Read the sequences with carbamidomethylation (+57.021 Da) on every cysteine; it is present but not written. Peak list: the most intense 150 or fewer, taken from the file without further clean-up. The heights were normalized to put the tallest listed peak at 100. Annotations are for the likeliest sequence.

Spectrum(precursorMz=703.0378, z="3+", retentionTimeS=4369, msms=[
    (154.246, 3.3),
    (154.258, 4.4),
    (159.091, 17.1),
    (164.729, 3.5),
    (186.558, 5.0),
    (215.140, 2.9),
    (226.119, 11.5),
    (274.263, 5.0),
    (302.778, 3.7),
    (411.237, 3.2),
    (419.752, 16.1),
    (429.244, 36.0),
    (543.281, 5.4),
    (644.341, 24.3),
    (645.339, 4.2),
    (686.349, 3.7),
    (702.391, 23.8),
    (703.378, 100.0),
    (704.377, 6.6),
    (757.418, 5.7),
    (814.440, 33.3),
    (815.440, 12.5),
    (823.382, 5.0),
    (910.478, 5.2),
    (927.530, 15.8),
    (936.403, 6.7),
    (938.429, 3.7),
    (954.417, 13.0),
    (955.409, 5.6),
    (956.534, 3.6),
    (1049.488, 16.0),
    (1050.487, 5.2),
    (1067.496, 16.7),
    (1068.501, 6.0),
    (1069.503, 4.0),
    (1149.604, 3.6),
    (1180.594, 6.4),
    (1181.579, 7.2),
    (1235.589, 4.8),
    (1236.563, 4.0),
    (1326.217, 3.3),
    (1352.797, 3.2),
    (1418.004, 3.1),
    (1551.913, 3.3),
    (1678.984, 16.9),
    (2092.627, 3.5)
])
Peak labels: {"159.091": "imm(W)", "215.140": "internal IT", "226.119": "internal PQ", "411.237": "y4-H2O", "429.244": "y4", "543.281": "y5", "644.341": "y6", "645.339": "y6 iso1", "757.418": "y7", "814.440": "y8", "815.440": "y8 iso1", "823.382": "b7", "927.530": "y9", "936.403": "b8-H2O", "954.417": "b8", "1049.488": "b9-H2O", "1050.487": "b9-H2O iso1", "1067.496": "b9", "1068.501": "b9 iso1", "1069.503": "b9 iso2", "1180.594": "b10"}
Best hit: EGWLAEHMLILGITNPQGK, firm
Modifications: none; Chemical formula: C95H151N25O27S; Matched intensity: 50%; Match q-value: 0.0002; Protein's organism: Drosophila melanogaster; Precursor neutral mass: 2106.092 Da

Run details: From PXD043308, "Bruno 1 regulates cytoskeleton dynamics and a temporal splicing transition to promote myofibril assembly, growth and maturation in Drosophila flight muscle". Derived from Drosophila melanogaster. The sample: material: flight muscle. Digestion enzyme: trypsin. Instrument: Q Exactive HF; fragmentation: HCD.